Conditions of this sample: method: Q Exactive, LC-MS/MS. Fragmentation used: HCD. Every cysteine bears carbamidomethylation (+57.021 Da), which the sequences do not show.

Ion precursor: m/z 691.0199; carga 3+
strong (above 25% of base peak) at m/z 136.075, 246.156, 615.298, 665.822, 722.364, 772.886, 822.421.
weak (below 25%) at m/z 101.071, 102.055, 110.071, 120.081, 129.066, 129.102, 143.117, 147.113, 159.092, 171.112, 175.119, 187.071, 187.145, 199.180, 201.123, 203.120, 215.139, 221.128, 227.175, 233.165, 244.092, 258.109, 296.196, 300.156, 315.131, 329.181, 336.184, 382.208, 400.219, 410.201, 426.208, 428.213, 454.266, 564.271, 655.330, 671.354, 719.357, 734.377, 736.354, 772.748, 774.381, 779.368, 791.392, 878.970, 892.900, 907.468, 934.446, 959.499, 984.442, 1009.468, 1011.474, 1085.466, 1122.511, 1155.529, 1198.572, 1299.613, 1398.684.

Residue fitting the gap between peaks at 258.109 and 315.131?
Difference 57.022, in line with glycine (G) (residue mass 57.021).

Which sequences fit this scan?
AGEGLVTITPTTGSDGRPDAR
Chance of being right: 0.99
Alternatives: none

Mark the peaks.
101.07 = a2 | 102.06 = immonium E | 129.07 = b2 | 143.12 = internal GL-CO | 171.11 = internal GL | 175.12 = y1 | 187.07 = internal GE | 187.15 = internal TI-CO | 201.12 = internal VT | 215.14 = internal TI | 244.09 = internal GEG | 246.16 = y2 | 258.11 = b3 | 300.16 = internal EGL | 315.13 = b4 | 336.18 = y6++ | 400.22 = a5 | 410.20 = b5-H2O | 426.21 = internal DGRP | 428.21 = b5 | 615.30 = y12++ | 665.82 = y13++ | 671.35 = y6 | 722.36 = y14++ | 772.89 = y15++ | 822.42 = y16++ | 878.97 = y17++ | 907.47 = y18++

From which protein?
Dipeptidyl peptidase 3 (DPP3, Q9NY33), residues 582 to 602.